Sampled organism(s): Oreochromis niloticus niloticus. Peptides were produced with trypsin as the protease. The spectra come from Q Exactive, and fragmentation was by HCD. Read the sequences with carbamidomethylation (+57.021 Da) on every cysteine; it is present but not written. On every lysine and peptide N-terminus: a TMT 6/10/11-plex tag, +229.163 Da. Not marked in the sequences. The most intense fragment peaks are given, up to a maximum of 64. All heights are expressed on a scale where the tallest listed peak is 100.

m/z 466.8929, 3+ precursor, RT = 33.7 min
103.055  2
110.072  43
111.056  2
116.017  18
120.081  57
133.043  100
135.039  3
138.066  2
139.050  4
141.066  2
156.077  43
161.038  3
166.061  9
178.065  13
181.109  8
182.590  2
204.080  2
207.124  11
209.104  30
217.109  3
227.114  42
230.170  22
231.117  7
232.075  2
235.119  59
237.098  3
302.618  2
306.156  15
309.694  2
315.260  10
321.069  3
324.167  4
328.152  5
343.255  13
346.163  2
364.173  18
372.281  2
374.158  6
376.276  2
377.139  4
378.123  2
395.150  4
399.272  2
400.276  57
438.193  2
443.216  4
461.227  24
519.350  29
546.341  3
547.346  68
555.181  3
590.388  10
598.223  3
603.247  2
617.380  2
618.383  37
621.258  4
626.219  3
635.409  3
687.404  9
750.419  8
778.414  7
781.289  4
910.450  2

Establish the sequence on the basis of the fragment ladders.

From precursor m/z 466.8929 and charge 3+, the neutral mass comes to 1397.657 Da.

y ladder, starting at 19.018 for water plus a proton, read from the C-terminus:
y1 156.077: +137.059 = H
y2 227.114: +71.037 = A
y3 364.173: +137.059 = H
y4 461.227: +97.054 = P
y5 621.258: +160.031 = C(+57.02)
y6 781.289: +160.031 = C(+57.02)
From the final y ion to the full peptide (MH+): 617.38 = a gap that this step does not resolve

Starting from a proton (1.007), the b series reads from the N-terminus:
b1 343.255: +342.248 = L/I with the terminal +229.16
b2 400.276: +57.021 = G
b3 547.346: +147.070 = F
b4 618.383: +71.037 = A
b5 778.414: +160.031 = C(+57.02)

Spectrum assigned to IGFACCPHAH (calc. 1397.654 Da). Telling L from I takes more than these masses.

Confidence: 0.99
Assignments: {"156.077": "y(1)", "227.114": "y(2)", "364.173": "y(3)", "182.590": "y(3) 2+", "461.227": "y(4)", "231.117": "y(4) 2+", "621.258": "y(5)", "781.289": "y(6)", "343.255": "b(1)", "400.276": "b(2)", "547.346": "b(3)", "618.383": "b(4)", "778.414": "b(5)", "138.066": "y(1)-H2O", "209.104": "y(2)-H2O", "346.163": "y(3)-H2O", "443.216": "y(4)-H2O", "315.260": "a(1)", "372.281": "a(2)", "519.350": "a(3)", "590.388": "a(4)", "750.419": "a(5)", "204.080": "internal AC-CO", "207.124": "internal PH-CO", "232.075": "internal AC", "235.119": "internal PH", "306.156": "internal PHA", "321.069": "internal CC", "395.150": "internal CPH", "555.181": "internal CCPH", "110.072": "immonium H", "120.081": "immonium F", "133.043": "immonium C(cam)", "230.170": "whole tag"}